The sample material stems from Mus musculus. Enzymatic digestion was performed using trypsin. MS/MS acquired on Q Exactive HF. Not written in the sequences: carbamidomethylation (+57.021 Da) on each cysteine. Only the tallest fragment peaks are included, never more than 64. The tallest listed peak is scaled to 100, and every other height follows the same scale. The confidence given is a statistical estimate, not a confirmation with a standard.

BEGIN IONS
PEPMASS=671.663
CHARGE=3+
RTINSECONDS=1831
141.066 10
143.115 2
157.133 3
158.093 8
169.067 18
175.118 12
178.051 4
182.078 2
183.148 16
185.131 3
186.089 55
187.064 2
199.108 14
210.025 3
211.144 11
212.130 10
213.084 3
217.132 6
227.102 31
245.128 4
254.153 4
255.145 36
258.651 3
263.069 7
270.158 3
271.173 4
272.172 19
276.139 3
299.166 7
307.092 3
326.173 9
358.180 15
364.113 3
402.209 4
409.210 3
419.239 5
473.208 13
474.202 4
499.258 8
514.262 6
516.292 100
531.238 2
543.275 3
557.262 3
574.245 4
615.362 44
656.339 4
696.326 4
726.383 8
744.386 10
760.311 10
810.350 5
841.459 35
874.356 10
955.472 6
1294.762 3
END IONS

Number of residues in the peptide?
18 residues.

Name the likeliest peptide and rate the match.
* ANIPIM[+15.9949]DTGENPEVPFPR [99%]

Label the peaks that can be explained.
158.093,a2
175.118,y1
183.148,internal-IP-CO
186.089,b2
199.108,internal-PE-CO
211.144,internal-IP
217.132,internal-PF-CO
227.102,internal-PE
245.128,internal-PF
255.145,y2-NH3
258.651,y4 2+
263.069,internal-M[+15.9949]D
271.173,a3
272.172,y2
299.166,b3
326.173,internal-PEV
358.180,internal-PIM[+15.9949]
402.209,y3-NH3
419.239,y3
473.208,internal-PIM[+15.9949]D
499.258,y4-NH3
516.292,y4
615.362,y5
656.339,b6
726.383,y6-H2O
841.459,y7

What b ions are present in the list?
b2, b3 and b6.

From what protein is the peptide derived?
V-type proton ATPase 116 kDa subunit a 1 (Atp6v0a1, Q9Z1G4), residues 75 to 92.

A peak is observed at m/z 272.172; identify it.
At m/z 272.172 the ion is y2, which denotes the last 2 residues (PR), charge 1+.

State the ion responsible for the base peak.
m/z 516.292 is labelled y4, which refers to the last 4 residues (PFPR), charge 1+.